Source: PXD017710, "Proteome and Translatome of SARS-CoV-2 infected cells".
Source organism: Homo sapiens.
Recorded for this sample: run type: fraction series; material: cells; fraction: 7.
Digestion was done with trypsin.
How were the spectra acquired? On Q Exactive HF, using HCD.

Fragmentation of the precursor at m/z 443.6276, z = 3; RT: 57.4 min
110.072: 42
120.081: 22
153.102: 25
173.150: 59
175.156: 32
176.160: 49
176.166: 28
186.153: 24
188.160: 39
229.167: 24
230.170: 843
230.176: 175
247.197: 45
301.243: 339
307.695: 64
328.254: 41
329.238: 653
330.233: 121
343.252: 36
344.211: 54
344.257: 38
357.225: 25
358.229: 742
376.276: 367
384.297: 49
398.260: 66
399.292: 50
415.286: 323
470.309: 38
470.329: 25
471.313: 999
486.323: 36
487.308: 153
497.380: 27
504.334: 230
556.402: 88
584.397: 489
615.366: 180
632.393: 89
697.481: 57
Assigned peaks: y1 +K[TMT6plex] 376.276, y2 +Q 504.334, y3 +Q 632.393, y6^2 +LLI 486.323, b1 +[TMT6plex]-Q 358.229, b2 +L 471.313, b3 +L 584.397, b4 +I 697.481, y2-NH3 487.308, y3-NH3 615.366, a1 330.233, a3 556.402, whole tag 230.170
Peptide call: [TMT6plex]-QLLIQQK[TMT6plex]
Estimated probability: 90%
Other contenders: [TMT6plex]-QLLLQQK[TMT6plex] (confidence 5%)
The I/L forms fit the peaks equally well.
PTMs: a TMT 6/10/11-plex tag on the N-terminus and a TMT 6/10/11-plex tag on K7
Calculated mass: 1327.8593 Da
Bond coverage: 6 of 6
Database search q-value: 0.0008
Measured neutral mass: 1327.861 Da
Stretches of unproven order: none